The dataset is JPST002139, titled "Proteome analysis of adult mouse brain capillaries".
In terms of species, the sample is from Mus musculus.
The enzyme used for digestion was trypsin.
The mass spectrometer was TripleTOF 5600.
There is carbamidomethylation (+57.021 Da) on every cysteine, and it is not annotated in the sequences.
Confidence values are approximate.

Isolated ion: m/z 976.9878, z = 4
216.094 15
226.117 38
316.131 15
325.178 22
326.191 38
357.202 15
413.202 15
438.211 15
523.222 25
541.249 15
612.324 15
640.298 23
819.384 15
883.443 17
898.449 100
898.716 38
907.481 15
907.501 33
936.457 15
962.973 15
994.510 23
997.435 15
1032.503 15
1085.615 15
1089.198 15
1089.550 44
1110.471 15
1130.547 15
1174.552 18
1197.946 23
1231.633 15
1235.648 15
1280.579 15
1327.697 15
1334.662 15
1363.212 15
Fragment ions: 907.481: y8, 994.510: y9, 1327.697: y24++, 1363.212: y25++, 1089.198: y29+++, 316.131: b2, 541.249: b4, 640.298: b5, 1032.503: b27+++, 523.222: b4-H2O
Interpretation: WEPQVPEQWAELELM(+15.99)VQRPGPVSAHSPCGHVLPK
Certainty: 0.55
Alternatives: nothing close
Neutral mass: 3903.922 Da